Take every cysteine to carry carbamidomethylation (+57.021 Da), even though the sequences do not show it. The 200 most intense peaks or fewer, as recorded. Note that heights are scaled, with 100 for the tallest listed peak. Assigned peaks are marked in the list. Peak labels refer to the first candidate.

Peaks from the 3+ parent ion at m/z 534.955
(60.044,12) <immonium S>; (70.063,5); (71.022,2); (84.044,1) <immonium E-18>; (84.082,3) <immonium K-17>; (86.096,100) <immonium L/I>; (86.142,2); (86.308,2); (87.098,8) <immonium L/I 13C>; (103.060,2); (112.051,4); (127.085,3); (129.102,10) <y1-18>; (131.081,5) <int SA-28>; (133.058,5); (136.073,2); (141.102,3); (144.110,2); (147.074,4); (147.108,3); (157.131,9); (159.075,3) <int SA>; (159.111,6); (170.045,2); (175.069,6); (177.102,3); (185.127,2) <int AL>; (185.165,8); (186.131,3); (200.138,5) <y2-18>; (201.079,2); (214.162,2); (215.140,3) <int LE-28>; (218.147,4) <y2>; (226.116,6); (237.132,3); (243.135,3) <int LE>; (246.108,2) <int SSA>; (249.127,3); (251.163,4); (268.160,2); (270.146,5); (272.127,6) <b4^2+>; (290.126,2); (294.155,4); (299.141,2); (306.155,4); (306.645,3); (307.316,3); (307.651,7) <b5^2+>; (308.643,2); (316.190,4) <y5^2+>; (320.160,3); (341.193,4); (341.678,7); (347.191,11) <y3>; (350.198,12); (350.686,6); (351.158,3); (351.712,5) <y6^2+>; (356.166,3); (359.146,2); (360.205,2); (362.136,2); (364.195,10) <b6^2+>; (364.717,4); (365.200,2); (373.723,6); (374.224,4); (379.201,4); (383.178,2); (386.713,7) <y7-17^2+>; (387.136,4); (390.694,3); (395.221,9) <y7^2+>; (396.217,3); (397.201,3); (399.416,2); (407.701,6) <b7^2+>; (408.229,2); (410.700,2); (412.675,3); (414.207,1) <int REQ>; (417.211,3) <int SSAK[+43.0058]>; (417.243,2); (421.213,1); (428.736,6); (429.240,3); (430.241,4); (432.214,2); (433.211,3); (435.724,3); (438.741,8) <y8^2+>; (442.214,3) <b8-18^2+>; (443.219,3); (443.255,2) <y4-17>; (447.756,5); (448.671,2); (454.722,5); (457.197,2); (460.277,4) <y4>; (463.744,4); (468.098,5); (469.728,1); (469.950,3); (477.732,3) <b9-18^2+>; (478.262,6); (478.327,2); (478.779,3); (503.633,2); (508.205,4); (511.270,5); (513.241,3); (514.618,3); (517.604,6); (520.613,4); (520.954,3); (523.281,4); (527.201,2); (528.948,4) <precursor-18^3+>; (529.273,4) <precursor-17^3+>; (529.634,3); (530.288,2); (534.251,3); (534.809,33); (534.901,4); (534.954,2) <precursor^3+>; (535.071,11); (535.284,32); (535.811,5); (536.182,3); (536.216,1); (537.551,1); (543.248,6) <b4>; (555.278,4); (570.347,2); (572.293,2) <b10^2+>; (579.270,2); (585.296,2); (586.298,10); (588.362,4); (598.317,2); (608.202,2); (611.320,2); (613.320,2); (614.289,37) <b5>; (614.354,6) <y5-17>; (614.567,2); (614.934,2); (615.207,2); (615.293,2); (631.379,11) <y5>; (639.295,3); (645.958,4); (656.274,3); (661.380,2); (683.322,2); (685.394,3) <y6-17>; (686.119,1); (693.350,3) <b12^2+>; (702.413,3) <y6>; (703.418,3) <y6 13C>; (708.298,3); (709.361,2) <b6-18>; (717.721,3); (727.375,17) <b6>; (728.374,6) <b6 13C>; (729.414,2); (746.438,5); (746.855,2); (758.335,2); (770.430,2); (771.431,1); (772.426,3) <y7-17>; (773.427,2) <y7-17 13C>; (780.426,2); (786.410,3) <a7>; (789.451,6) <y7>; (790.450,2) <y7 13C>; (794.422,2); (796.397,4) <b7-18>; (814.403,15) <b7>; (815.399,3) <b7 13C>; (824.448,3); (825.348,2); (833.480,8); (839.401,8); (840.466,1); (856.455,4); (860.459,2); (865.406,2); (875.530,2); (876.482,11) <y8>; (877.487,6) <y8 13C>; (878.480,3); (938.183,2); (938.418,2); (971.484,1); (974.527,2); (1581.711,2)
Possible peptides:
1. EREQALSSAK[+43.0058]LEAK: 0.90
Modifications: carbamylation on K10
Bonds covered: 9 of 13

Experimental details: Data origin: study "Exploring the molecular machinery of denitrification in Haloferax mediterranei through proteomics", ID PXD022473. Source species: Haloferax mediterranei ATCC 33500. The digest was prepared with trypsin. Precursor fragmentation: CID.